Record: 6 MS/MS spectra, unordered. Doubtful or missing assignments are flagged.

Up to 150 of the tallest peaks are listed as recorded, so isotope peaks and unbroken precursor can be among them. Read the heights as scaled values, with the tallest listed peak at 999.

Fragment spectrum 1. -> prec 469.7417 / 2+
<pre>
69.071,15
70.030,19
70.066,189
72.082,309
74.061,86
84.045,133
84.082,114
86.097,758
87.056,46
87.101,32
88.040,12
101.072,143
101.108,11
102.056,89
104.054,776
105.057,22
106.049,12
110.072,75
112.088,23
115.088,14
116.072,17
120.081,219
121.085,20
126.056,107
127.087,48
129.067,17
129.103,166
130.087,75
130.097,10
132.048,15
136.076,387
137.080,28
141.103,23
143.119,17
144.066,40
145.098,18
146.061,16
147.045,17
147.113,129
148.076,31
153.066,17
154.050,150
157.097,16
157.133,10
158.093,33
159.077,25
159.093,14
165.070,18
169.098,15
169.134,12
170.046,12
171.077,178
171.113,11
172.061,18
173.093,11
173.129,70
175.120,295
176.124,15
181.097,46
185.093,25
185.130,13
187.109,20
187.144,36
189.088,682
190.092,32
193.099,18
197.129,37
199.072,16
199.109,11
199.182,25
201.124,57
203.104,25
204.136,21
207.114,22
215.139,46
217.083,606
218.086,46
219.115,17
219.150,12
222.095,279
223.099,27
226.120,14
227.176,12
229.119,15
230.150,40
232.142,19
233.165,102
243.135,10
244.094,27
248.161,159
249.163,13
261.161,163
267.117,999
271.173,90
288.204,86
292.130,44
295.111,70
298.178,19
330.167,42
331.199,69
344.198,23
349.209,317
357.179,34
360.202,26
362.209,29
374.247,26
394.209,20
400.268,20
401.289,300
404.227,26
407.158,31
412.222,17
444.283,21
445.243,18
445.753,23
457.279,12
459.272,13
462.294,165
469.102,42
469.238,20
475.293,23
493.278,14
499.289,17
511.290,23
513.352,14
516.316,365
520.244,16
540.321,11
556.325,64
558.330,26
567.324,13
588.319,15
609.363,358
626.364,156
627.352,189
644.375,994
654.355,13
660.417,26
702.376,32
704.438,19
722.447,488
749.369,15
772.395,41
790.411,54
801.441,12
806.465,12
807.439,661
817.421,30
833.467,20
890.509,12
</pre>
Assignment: MYQDLIR (confidence 95%)
Modifications: none; Error: -0.3 ppm; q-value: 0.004
Peaks accounted for: immonium Q-NH3 = 84.045 | immonium L/I = 86.097 | immonium L/I 13C = 87.101 | immonium D = 88.040 | immonium Q = 101.072 | immonium M = 104.054 | immonium M 13C = 105.057 | immonium R-NH3 = 112.088 | immonium Y = 136.076 | immonium Y 13C = 137.080 | y1-NH3+ = 158.093 | y1+ = 175.120 | y1+ 13C = 176.124 | int(LI-CO) = 199.182 | int(DL-CO) = 201.124 | int(LI) = 227.176 | int(DL) = 229.119 | int(QD) = 244.094 | a2+ = 267.117 | y2+ = 288.204 | int(YQ) = 292.130 | b2+ = 295.111 | int(QDL) = 357.179 | y3+ = 401.289 | y6++ = 404.227 | int(YQD) = 407.158 | y4-NH3+ = 499.289 | y4+ = 516.316 | int(YQDL) = 520.244 | y5-H2O+ = 626.364 | y5-NH3+ = 627.352 | y5+ = 644.375 | y6-NH3+ = 790.411 | y6+ = 807.439

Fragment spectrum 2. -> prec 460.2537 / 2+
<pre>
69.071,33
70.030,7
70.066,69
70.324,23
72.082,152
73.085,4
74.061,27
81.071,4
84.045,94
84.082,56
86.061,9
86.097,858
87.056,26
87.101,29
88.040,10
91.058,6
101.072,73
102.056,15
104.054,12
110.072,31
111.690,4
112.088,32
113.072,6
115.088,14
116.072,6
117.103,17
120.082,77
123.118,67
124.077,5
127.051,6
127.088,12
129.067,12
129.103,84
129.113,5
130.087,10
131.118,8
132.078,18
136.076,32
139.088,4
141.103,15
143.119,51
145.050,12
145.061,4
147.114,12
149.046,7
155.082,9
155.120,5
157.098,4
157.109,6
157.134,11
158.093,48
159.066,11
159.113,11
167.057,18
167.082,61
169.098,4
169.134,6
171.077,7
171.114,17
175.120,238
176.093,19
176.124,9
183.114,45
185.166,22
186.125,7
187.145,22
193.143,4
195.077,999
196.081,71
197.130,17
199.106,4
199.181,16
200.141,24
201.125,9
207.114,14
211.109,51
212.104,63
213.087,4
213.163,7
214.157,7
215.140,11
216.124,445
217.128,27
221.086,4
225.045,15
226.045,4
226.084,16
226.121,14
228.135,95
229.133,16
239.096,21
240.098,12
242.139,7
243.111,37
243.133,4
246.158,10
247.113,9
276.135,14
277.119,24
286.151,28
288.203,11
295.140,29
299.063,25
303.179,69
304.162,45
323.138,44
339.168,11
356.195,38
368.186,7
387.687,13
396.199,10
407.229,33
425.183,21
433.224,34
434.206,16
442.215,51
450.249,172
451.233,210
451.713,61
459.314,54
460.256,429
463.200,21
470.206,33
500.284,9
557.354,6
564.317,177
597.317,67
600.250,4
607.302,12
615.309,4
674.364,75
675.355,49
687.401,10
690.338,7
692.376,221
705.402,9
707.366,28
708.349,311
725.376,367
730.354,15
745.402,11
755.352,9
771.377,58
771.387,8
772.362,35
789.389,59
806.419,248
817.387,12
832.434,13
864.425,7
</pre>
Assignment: INQLFER (confidence 95%)
Modifications: none; Error: +0.6 ppm; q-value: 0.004; Taxon: Enterobacter cloacae
Peaks accounted for: immonium E-H2O = 84.045 | immonium L/I = 86.097 | immonium N = 87.056 | immonium L/I 13C = 87.101 | immonium Q = 101.072 | immonium E = 102.056 | immonium R-NH3 = 112.088 | immonium F = 120.082 | immonium R = 129.113 | y1-H2O+ = 157.109 | y1-NH3+ = 158.093 | y1+ = 175.120 | y1+ 13C = 176.124 | a2+ = 200.141 | b2-NH3+ = 211.109 | b2+ = 228.135 | y2-H2O+ = 286.151 | y2+ = 304.162 | b3-NH3+ = 339.168 | b3+ = 356.195 | y3-H2O+ = 433.224 | y3-NH3+ = 434.206 | y3+ = 451.233 | precursor++ = 460.256 | y4+ = 564.317 | y5-H2O+ = 674.364 | y5-NH3+ = 675.355 | y5+ = 692.376 | y6-NH3+ = 789.389 | y6+ = 806.419

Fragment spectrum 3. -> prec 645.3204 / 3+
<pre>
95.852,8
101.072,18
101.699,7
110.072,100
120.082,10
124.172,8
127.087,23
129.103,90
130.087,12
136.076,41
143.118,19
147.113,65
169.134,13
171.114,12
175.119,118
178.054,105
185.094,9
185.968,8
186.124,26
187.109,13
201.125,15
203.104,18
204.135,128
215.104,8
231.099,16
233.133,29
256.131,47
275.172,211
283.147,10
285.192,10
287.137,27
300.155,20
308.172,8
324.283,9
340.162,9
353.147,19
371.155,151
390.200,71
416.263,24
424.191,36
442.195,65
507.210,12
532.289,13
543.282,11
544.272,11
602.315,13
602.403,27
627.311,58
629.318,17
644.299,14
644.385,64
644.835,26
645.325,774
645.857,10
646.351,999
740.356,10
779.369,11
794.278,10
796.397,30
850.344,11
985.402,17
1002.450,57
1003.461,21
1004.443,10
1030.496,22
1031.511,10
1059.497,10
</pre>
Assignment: none found

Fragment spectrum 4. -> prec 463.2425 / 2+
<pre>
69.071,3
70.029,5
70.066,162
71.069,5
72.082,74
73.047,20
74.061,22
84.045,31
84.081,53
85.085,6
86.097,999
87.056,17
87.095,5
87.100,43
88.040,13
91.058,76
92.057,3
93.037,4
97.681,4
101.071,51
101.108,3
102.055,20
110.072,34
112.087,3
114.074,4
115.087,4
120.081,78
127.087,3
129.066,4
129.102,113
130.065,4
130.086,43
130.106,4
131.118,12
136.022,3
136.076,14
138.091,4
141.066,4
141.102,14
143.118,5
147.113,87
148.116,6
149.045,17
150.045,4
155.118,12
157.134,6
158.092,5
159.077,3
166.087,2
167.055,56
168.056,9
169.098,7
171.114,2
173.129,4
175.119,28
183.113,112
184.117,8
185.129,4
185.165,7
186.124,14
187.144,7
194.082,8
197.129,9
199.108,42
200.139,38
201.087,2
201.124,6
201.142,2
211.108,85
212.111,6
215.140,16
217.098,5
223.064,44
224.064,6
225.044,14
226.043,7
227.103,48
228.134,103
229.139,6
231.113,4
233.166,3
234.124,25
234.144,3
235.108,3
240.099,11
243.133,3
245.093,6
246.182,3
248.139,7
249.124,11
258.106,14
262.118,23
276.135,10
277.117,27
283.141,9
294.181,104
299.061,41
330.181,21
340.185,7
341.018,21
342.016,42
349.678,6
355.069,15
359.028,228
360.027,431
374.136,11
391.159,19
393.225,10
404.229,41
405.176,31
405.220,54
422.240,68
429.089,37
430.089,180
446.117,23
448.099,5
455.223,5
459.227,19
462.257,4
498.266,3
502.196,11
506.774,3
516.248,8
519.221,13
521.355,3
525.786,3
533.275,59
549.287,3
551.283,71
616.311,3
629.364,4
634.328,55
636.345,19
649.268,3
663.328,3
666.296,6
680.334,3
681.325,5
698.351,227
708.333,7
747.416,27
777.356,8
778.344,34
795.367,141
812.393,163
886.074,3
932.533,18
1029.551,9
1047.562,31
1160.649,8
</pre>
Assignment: LNFEQFK (confidence 95%)
Modifications: none; Error: -0.1 ppm; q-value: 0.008; Taxon: Enterobacter cloacae
Peaks accounted for: immonium E-H2O = 84.045 | immonium K-NH3 = 84.081 | immonium K-NH3 13C = 85.085 | immonium L/I = 86.097 | immonium N = 87.056 | immonium L/I 13C = 87.100 | immonium Q = 101.071 | immonium K = 101.108 | immonium E = 102.055 | immonium F = 120.081 | y1-H2O+ = 129.102 | y1-NH3+ = 130.086 | y1-H2O+ 13C = 130.106 | y1+ = 147.113 | y1+ 13C = 148.116 | a2+ = 200.139 | a2+ 13C = 201.142 | b2-NH3+ = 211.108 | b2-NH3+ 13C = 212.111 | b2+ = 228.134 | b2+ 13C = 229.139 | int(NF-CO) = 234.124 | int(EQ-H2O) = 240.099 | int(QF-CO) = 248.139 | int(FE-CO) = 249.124 | int(EQ) = 258.106 | int(NF) = 262.118 | int(QF) = 276.135 | int(FE) = 277.117 | y2+ = 294.181 | y5++ = 349.678 | int(NFE) = 391.159 | y3-H2O+ = 404.229 | int(FEQ) = 405.176 | y3+ = 422.240 | int(NFEQ) = 519.221 | y4-H2O+ = 533.275 | y4+ = 551.283 | y5-H2O+ = 680.334 | y5-NH3+ = 681.325 | y5+ = 698.351 | y6-NH3+ = 795.367 | y6+ = 812.393

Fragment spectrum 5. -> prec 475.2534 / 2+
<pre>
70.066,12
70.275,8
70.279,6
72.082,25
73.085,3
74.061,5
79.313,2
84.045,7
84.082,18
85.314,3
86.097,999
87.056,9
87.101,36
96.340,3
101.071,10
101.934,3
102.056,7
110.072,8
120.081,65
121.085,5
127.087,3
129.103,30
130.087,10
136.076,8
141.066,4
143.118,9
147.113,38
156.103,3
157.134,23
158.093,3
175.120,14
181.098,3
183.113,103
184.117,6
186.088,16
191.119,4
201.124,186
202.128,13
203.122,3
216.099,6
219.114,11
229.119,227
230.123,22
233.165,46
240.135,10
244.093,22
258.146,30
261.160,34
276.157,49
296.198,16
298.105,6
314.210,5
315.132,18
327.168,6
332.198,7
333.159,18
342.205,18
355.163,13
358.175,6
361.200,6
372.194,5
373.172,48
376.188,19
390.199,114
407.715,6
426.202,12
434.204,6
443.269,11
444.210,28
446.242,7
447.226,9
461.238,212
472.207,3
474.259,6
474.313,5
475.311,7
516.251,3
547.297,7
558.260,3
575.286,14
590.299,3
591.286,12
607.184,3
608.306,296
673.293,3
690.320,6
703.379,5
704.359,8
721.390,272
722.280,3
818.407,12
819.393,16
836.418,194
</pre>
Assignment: LDLFANEK (confidence 99%)
Modifications: none; Error: +0.6 ppm; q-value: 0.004
Peaks accounted for: immonium E-H2O = 84.045 | immonium K-NH3 = 84.082 | immonium L/I = 86.097 | immonium N = 87.056 | immonium L/I 13C = 87.101 | immonium E = 102.056 | immonium F = 120.081 | immonium F 13C = 121.085 | y1-H2O+ = 129.103 | y1-NH3+ = 130.087 | y1+ = 147.113 | int(AN-CO) = 158.093 | int(AN) = 186.088 | int(FA-CO) = 191.119 | a2+ = 201.124 | a2+ 13C = 202.128 | int(NE-CO) = 216.099 | int(FA) = 219.114 | b2+ = 229.119 | b2+ 13C = 230.123 | int(LF-CO) = 233.165 | int(NE) = 244.093 | y2-H2O+ = 258.146 | int(LF) = 261.160 | y2+ = 276.157 | a3+ = 314.210 | int(ANE) = 315.132 | int(LFA) = 332.198 | int(FAN) = 333.159 | b3+ = 342.205 | y6++ = 361.200 | y3-H2O+ = 372.194 | y3-NH3+ = 373.172 | int(DLF) = 376.188 | y3+ = 390.199 | y4-NH3+ = 444.210 | int(LFAN) = 446.242 | int(DLFA) = 447.226 | y4+ = 461.238 | y5-H2O+ = 590.299 | y5+ = 608.306 | y6-H2O+ = 703.379 | y6-NH3+ = 704.359 | y6+ = 721.390 | y7-H2O+ = 818.407 | y7-NH3+ = 819.393 | y7+ = 836.418

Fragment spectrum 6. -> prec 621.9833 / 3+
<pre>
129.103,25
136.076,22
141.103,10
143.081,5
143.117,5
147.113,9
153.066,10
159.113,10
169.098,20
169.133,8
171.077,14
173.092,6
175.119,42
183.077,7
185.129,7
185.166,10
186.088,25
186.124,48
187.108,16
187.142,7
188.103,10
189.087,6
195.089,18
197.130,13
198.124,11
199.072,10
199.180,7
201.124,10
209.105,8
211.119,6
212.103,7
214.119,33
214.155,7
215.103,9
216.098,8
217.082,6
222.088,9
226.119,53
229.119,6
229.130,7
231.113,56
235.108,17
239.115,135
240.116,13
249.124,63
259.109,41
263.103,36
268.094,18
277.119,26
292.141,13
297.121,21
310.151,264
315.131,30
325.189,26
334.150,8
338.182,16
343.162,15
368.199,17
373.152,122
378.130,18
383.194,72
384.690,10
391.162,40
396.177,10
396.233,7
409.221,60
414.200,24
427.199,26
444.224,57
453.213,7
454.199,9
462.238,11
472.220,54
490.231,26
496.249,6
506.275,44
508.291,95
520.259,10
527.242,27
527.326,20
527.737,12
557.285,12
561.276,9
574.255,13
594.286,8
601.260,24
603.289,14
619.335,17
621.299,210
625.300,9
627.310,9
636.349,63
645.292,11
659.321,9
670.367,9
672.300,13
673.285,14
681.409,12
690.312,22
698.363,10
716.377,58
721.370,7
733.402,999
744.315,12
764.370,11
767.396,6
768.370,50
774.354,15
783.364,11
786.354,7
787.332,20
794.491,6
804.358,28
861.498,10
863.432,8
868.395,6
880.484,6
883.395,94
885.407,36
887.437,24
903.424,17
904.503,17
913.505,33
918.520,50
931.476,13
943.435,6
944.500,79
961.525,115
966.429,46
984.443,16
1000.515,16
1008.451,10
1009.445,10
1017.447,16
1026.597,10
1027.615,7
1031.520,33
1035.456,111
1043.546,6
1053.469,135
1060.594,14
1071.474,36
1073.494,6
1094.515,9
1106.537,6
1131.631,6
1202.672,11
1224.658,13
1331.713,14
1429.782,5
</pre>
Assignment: unidentified

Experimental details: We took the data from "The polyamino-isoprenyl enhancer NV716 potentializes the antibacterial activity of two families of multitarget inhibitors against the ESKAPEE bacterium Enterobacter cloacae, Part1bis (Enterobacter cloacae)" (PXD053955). Organism(s): Enterobacter cloacae. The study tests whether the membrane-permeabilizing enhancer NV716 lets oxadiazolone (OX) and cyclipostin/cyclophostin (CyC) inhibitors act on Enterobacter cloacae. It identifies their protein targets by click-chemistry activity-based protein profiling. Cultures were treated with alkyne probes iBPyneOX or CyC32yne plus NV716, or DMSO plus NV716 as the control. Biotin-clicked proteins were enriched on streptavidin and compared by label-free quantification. The sample was digested using trypsin. The data come from Q Exactive Plus. Fragment peaks have been charge-reduced to 1+ wherever their charge could be determined.